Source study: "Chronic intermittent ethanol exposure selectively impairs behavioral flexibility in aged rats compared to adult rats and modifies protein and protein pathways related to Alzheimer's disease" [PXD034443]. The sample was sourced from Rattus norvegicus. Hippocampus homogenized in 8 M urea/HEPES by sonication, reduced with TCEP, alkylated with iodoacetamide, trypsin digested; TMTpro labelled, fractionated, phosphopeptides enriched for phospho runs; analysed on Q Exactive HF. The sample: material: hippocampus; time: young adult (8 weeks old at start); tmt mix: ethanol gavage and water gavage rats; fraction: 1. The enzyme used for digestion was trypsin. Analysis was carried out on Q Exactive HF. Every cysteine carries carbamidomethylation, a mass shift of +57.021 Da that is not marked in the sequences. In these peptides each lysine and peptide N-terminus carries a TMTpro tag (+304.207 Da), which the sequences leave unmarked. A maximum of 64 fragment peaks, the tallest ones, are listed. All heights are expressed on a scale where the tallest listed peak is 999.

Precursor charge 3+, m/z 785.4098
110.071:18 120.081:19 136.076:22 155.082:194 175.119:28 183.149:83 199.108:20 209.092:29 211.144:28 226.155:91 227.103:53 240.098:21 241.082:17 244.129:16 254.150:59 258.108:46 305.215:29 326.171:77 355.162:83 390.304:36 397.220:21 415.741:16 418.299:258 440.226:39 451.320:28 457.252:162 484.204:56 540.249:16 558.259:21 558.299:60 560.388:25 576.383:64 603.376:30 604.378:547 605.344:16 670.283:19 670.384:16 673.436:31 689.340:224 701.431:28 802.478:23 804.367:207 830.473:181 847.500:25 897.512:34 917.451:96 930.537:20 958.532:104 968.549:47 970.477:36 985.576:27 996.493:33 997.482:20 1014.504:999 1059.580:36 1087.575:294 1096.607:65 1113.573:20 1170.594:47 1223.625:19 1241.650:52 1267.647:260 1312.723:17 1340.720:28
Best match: LWPEQEPGVPLDMTPGAGR, probability 99%
Modifications: only the fixed ones
Elemental formula: C99[13C]7H165N25[15N]2O31S
Monoisotopic mass: 2353.2061 Da
Backbone bonds with an ion: 15 of 18
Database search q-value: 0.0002
Precursor neutral mass: 2353.208 Da
Stretches of unproven order: P15-G18
Peak annotations: int. PG at 155.082, y1 at 175.119, int. PL-CO at 183.149, int. TP at 199.108, int. PE-H2O at 209.092, int. PL at 211.144, int. PE at 227.103, int. EQ-H2O at 240.098, int. PGV at 254.150, int. EQ at 258.108, intact tag at 305.215, int. PLD at 326.171, int. PEQ at 355.162, a1 at 390.304, b1 at 418.299, y5-NH3 at 440.226, y5 at 457.252, int. PEQE at 484.204, int. PLDMT at 558.259, y6 at 558.299, a2 at 576.383, b2 at 604.378, a3 at 673.436, y7 at 689.340, b3 at 701.431, a4 at 802.478, y8 at 804.367, b4 at 830.473, y9 at 917.451, a5 at 930.537, b5 at 958.532, y10-H2O at 996.493, y10-NH3 at 997.482, y10 at 1014.504, a6 at 1059.580, b6 at 1087.575, y11 at 1113.573, y12 at 1170.594, b8 at 1241.650, y13 at 1267.647, a9 at 1312.723, b9 at 1340.720